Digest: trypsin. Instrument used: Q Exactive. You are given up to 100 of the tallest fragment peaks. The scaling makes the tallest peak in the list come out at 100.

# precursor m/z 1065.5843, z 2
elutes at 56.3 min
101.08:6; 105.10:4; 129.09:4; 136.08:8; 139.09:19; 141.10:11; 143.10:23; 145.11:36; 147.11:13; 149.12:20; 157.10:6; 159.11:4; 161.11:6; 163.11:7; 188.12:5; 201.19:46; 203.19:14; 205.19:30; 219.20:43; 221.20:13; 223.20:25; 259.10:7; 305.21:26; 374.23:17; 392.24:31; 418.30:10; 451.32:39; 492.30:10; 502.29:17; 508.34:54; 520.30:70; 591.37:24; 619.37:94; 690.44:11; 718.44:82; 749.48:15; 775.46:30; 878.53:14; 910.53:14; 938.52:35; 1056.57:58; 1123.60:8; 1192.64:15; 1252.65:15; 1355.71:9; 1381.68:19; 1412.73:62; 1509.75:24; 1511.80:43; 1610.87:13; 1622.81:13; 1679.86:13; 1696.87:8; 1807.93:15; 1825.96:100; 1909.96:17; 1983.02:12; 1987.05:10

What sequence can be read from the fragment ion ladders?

Precursor: m/z 1065.5843; charge: 2+; neutral mass: 2129.154 Da.

Starting from water plus a proton (19.018), the y series reads from the C-terminus:
y1 451.32: +432.30 = K(+304.21)
y2 508.34: +57.02 = G
y4 749.48: +241.14 = a gap that may be L/I + Q (this step gives no order)
y5 878.53: +129.05 = E
y(n) 1192.64: +314.11 = a gap, not read here
y(n) 1355.71: +163.07 = Y
y(n) 1412.73: +57.02 = G
y(n) 1511.80: +99.07 = V
y(n) 1610.87: +99.07 = V
Whole peptide (MH+) minus the last y ion: 519.29 = a gap that may be N + T, or Q + S, after taking off the terminal +304.21 (this step gives no order)

b ions: N-terminus first, starting mass one proton (1.007):
b1 392.24: +391.23 = S with the terminal +304.21
b2 520.30: +128.06 = Q
b3 619.37: +99.07 = V
b4 718.44: +99.07 = V
b5 775.46: +57.02 = G
b6 938.52: +163.06 = Y
b8 1123.60: +185.08 = a gap that may be A + N, or G + Q (this step gives no order)
b9 1252.65: +129.05 = E
b10 1381.68: +129.03 = E
b11 1509.75: +128.07 = Q
b13 1679.86: +170.11 = a gap that may be A + V, or G + L/I (this step gives no order)
Taking water and the last b ion from MH+ leaves 432.29 = K(+304.21)

Across the two ladders, b 1509.75 to the complement of y 508.34: 113.08 = L/I

The steps fix [+304.2054]-SQVVGY{185.08}EEQLGK[+304.2054], where a mass stands for residues that they leave open. I and L are not distinguished.

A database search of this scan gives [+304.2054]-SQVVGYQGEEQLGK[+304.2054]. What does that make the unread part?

The gap of 185.08 is QG, calculated 185.080.
The peptide's calculated mass is 2129.158 Da.

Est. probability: 0.99
Ions assigned:
- imm Y, 136.08
- intact tag, 305.21
- b1, 392.24
- y1, 451.32
- a2, 492.30
- b2-H2O, 502.29
- y2, 508.34
- b2, 520.30
- a3, 591.37
- b3, 619.37
- a4, 690.44
- b4, 718.44
- y4, 749.48
- b5, 775.46
- y5, 878.53
- a6, 910.53
- b6, 938.52
- prec-H2O^2+, 1056.57
- b8, 1123.60
- y8, 1192.64
- b9, 1252.65
- y9, 1355.71
- b10, 1381.68
- y10, 1412.73
- b11, 1509.75
- y11, 1511.80
- y12, 1610.87
- b13, 1679.86